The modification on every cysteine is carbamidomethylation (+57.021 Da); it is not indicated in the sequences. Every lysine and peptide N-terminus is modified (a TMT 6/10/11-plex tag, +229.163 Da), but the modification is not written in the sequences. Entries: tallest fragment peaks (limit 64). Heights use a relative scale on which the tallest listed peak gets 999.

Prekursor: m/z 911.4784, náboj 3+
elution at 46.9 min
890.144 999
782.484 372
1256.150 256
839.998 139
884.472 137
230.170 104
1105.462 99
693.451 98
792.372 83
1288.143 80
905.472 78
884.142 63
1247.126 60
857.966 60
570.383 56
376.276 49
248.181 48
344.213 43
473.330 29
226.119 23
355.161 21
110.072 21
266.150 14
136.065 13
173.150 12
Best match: NFGEDM[Oxidation]DDERLKDLFGK (probable)
Precursor error: +1.4 ppm; Backbone bonds with an ion: 6 of 16; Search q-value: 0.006
Marked peaks:
| m/z | ion |
|---|---|
| 376.276 | y1 |
| 693.451 | y4 |
| 782.484 | y9^2 |
| 839.998 | y10^2 |
| 344.213 | b1 |
| 792.372 | b5 |
| 1105.462 | b8-CH4SO |
| 890.144 | p-CH4SO^3 |
| 905.472 | p-H2O^3 |
| 230.170 | intact tag |

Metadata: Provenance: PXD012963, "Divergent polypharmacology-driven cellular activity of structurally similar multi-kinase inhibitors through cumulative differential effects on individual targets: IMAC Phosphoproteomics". Organism: Homo sapiens. Sample details: strain: NCI-H1155; material: cells; health: lung cancer cell line; dose: 1 µM; time: 3 h; extract: IMAC phosphopeptide enrichment; tmt channels: DMSO vehicle, foretinib, cabozantinib (duplicates each). Enzyme: trypsin. What were the spectra measured on? Q Exactive.